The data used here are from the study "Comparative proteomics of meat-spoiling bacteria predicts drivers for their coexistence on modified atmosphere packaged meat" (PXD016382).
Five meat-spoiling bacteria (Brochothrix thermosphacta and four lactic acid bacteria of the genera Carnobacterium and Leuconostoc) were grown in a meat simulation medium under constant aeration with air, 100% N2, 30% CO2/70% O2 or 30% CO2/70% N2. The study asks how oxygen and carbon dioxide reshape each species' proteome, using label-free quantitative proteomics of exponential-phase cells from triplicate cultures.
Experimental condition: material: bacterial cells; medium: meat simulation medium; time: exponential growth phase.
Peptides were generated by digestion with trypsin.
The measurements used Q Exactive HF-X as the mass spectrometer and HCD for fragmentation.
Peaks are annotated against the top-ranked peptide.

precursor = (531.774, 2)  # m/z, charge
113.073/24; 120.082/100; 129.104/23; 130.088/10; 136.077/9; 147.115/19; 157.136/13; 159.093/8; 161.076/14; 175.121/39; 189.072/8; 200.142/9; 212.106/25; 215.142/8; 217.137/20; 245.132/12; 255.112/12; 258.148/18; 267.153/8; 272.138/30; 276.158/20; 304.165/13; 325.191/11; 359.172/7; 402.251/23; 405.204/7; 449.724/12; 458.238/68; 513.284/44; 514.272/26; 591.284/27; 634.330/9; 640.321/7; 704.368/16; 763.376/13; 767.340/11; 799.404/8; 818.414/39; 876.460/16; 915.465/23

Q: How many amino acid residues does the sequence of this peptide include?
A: The peptide is 8 residues long.

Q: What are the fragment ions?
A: {"immonium F": 120.082, "y7²⁺": 458.238, "y6": 818.414, "y4": 591.284, "internal PN": 212.106, "y7": 915.465, "y1-H2O": 129.104, "y2": 276.158, "a2": 217.137, "y1": 147.115, "y2-H2O": 258.148, "y5": 704.368, "b2": 245.132, "y7-NH3²⁺": 449.724, "internal PNI": 325.191, "y1-NH3": 130.088, "immonium W": 159.093, "b3": 359.172, "y3": 405.204}

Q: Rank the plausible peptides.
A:
1. FPNIWEEK	99%

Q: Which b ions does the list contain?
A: b2 and b3.

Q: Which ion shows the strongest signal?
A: m/z 120.082 is immonium F: the immonium ion of phenylalanine.